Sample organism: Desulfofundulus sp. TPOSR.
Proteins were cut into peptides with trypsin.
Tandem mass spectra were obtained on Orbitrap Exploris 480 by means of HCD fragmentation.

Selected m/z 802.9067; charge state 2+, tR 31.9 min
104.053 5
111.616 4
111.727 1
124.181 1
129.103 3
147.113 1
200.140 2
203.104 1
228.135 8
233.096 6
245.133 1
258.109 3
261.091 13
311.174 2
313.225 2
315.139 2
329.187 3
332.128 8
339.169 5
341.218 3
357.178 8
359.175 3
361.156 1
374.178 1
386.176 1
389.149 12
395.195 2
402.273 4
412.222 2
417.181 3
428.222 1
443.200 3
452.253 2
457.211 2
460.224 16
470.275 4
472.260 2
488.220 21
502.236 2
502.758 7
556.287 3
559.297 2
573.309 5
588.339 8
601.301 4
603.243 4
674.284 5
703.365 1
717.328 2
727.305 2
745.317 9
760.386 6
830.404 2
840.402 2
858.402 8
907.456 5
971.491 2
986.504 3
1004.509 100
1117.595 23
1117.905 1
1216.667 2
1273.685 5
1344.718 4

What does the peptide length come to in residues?
16 amino acid residues.

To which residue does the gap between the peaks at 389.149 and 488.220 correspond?
The gap amounts to 99.071; the matching residue is valine (V) at residue mass 99.068.

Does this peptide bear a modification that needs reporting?
No, none.

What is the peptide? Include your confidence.
* MEAGVIPFGDGEAAIK (prob. 99%)

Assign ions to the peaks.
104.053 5 M immonium
111.616 4 ?
111.727 1 ?
124.181 1 ?
129.103 3 y(1)-H2O+
147.113 1 y(1)+
200.140 2 ?
203.104 1 ?
228.135 8 AGV internal
233.096 6 a(2)+
245.133 1 ?
258.109 3 EAG internal
261.091 13 b(2)+
311.174 2 ?
313.225 2 y(3)-H2O+
315.139 2 ?
329.187 3 ?
332.128 8 b(3)+
339.169 5 ?
341.218 3 AGVI internal
357.178 8 EAGV internal
359.175 3 ?
361.156 1 a(4)+
374.178 1 ?
386.176 1 ?
389.149 12 b(4)+
395.195 2 ?
402.273 4 y(4)+
412.222 2 ?
417.181 3 PFGD internal
428.222 1 ?
443.200 3 ?
452.253 2 ?
457.211 2 ?
460.224 16 a(5)+
470.275 4 ?
472.260 2 ?
488.220 21 b(5)+
502.236 2 ?
502.758 7 y(10)++
556.287 3 ?
559.297 2 y(11)++
573.309 5 a(6)+
588.339 8 y(6)+
601.301 4 b(6)+
603.243 4 PFGDGE internal
674.284 5 ?
703.365 1 y(7)+
717.328 2 ?
727.305 2 ?
745.317 9 ?
760.386 6 y(8)+
830.404 2 ?
840.402 2 ?
858.402 8 ?
907.456 5 y(9)+
971.491 2 ?
986.504 3 y(10)-H2O+
1004.509 100 y(10)+
1117.595 23 y(11)+
1117.905 1 ?
1216.667 2 y(12)+
1273.685 5 y(13)+
1344.718 4 y(14)+